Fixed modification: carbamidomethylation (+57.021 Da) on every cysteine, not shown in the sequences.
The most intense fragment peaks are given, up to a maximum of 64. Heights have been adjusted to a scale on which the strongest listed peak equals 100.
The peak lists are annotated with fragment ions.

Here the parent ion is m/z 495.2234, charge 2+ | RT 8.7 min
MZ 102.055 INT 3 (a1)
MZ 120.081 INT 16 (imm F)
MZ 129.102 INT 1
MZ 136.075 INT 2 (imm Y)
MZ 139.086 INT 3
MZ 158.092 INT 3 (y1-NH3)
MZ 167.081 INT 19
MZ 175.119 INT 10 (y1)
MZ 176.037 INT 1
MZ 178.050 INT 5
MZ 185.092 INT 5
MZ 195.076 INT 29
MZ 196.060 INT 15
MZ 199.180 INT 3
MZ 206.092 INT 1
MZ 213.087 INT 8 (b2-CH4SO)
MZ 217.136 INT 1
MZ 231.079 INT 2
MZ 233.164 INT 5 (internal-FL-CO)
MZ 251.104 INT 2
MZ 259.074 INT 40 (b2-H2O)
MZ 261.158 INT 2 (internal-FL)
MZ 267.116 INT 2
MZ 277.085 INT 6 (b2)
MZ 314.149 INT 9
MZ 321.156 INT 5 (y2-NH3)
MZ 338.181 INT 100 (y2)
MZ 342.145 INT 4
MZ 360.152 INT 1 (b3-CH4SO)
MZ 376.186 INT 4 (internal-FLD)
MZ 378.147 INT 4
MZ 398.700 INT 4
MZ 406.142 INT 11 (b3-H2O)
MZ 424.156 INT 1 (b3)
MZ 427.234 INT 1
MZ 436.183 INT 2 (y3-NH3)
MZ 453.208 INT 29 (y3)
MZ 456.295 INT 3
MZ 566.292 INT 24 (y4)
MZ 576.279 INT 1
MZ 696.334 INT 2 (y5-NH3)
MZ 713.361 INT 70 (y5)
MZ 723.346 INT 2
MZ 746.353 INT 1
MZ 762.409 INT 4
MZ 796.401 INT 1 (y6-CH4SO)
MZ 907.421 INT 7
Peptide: EM[Oxidation]FLDYR [99%]
Mods: oxidation on M2 | Elemental formula: C44H64N10O14S | Calculated mass: 988.4324 Da | Order not fixed by the main ion series: E1-M2

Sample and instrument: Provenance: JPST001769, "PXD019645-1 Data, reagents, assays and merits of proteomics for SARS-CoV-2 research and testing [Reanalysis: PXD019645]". Cleaved with trypsin. The spectra were recorded on Orbitrap Fusion Lumos.